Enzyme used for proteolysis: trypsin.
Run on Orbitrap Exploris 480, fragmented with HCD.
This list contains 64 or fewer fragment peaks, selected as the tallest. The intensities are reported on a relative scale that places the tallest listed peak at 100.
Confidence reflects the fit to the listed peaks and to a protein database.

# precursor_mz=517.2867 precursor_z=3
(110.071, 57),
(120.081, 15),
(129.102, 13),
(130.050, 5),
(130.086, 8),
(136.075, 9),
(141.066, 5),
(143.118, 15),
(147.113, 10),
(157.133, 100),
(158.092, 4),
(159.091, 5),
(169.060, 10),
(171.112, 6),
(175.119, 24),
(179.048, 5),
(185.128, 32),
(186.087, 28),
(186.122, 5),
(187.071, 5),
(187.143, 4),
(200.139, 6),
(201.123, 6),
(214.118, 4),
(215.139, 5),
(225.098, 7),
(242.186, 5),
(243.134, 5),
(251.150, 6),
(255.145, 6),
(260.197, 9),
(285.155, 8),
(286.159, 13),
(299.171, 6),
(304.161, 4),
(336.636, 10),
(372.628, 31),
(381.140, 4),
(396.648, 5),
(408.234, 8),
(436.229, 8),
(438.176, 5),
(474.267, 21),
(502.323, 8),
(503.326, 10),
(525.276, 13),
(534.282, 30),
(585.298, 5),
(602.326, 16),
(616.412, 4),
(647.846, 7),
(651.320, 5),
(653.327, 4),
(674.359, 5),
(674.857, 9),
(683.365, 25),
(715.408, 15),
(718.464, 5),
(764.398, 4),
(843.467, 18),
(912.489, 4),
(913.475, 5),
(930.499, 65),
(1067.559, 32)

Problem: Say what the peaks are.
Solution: 175.119 -> y(1) +R | 304.161 -> y(2) +E | 474.267 -> y(4) +GL | 602.326 -> y(5) +Q | 715.408 -> y(6) +L | 843.467 -> y(7) +Q | 930.499 -> y(8) +S | 1067.559 -> y(9) +H | 534.282 -> y(9)++ | 647.846 -> y(11)++ +NI | 683.365 -> y(12)++ +A | 185.128 -> b(2) +AL | 158.092 -> y(1)-NH3 | 585.298 -> y(5)-NH3 | 912.489 -> y(8)-H2O | 913.475 -> y(8)-NH3 | 525.276 -> y(9)-H2O++ | 674.359 -> y(12)-H2O++ | 674.857 -> y(12)-NH3++ | 157.133 -> a(2) | 143.118 -> int GL-CO | 171.112 -> int GL | 186.087 -> int AN | 215.139 -> int LE-CO | 225.098 -> int HS | 243.134 -> int LE | 251.150 -> int IH | 299.171 -> int LAN | 436.229 -> int ANIH | 110.071 -> imm H

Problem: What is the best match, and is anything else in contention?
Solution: ALANIHSQLQGLER [0.99]

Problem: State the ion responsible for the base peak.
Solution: The peak at m/z 157.133 is a(2): the first 2 residues (AL), charge 1+, minus CO.

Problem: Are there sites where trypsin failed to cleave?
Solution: It has none.

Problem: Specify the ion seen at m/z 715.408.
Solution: m/z 715.408 represents y(6), namely the last 6 residues (LQGLER), charge 1+.